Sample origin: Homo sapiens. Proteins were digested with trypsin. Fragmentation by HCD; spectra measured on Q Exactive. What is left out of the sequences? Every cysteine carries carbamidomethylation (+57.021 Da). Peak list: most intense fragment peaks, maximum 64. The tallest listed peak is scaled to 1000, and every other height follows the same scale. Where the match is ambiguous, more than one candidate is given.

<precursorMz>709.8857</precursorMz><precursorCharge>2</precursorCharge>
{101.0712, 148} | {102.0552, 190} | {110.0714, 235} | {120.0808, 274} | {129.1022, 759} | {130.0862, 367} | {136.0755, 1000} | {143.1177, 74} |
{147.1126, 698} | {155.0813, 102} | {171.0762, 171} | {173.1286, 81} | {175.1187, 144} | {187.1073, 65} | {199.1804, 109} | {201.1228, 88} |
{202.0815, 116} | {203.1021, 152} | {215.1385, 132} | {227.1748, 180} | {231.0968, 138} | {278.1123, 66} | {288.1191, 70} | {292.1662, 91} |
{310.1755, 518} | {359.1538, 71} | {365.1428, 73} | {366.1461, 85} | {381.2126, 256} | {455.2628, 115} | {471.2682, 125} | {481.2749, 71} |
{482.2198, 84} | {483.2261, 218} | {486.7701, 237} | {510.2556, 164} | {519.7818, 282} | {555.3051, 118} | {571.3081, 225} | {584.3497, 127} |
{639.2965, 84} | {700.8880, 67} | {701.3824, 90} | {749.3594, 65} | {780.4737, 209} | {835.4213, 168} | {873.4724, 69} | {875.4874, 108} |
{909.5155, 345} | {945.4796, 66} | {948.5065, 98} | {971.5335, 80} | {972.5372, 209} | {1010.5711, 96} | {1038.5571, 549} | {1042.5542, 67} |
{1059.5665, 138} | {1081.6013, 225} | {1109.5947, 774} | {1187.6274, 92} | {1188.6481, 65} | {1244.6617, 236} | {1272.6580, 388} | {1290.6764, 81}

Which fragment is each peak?
147.1126: y1; 310.1755: y2; 381.2126: y3; 510.2556: y4; 639.2965: y5; 835.4213: y7; 948.5065: y8; 202.0815: b2; 471.2682: b4; 584.3497: b5; 780.4737: b7; 909.5155: b8; 455.2628: b8(2+); 1038.5571: b9; 519.7818: b9(2+); 1109.5947: b10; 555.3051: b10(2+); 1272.6580: b11; 129.1022: y1-H2O; 130.0862: y1-NH3; 292.1662: y2-H2O; 1081.6013: a10; 1244.6617: a11; 700.8880: p-H2O(2+); 102.0552: Imm-E; 136.0755: Imm-Y

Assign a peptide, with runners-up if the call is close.
SNLRLPVEEAYK
Match confidence: 99%